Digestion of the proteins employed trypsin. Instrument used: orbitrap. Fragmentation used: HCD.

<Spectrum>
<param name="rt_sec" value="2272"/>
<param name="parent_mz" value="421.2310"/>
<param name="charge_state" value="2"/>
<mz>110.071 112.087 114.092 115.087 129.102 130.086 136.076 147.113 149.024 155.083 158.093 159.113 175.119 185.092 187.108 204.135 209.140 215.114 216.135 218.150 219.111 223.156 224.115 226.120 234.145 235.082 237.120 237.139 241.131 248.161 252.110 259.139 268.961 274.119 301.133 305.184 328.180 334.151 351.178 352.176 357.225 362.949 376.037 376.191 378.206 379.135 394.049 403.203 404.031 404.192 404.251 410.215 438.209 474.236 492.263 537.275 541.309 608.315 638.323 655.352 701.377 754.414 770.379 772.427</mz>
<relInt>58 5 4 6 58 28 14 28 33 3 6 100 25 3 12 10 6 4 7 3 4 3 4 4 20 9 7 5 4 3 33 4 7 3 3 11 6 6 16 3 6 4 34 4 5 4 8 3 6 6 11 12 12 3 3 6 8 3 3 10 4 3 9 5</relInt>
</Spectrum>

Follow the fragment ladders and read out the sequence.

The precursor m/z of 421.2310 at charge 2+ translates to a neutral mass of 840.447 Da.

Beginning at water plus a proton (19.018), read the y ions from the C-terminus:
y1 147.113: +128.095 = K
y2 234.145: +87.032 = S
y3 305.184: +71.039 = A
y4 404.251: +99.067 = V
y5 541.309: +137.058 = H
y6 655.352: +114.043 = N
y7 754.414: +99.062 = V
Intact peptide (MH+) less the final y ion: 87.04 = S

Start at 1.007 (a proton) and follow the b series from the N-terminus:
b2 187.108: +186.101 = a gap that may be S + V (this step gives no order)
b4 438.209: +251.101 = a gap that may be H + N (this step gives no order)
b5 537.275: +99.066 = V
b6 608.315: +71.040 = A
Last b ion to whole peptide (MH+, less water): 215.13 = a gap that may be K + S (this step gives no order)

Result: SVNHVASK, 840.445 Da (calculated).

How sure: firm, 99%
Explained peaks:
* 110.071 = immonium H
* 129.102 = y1-H2O
* 130.086 = y1-NH3
* 147.113 = y1
* 159.113 = a2
* 187.108 = b2
* 216.135 = y2-H2O
* 224.115 = internal NH-CO
* 234.145 = y2
* 252.110 = internal NH
* 305.184 = y3
* 328.180 = y6 2+
* 351.178 = internal VNH
* 404.251 = y4
* 410.215 = a4
* 438.209 = b4
* 537.275 = b5
* 541.309 = y5
* 608.315 = b6
* 638.323 = y6-NH3
* 655.352 = y6
* 754.414 = y7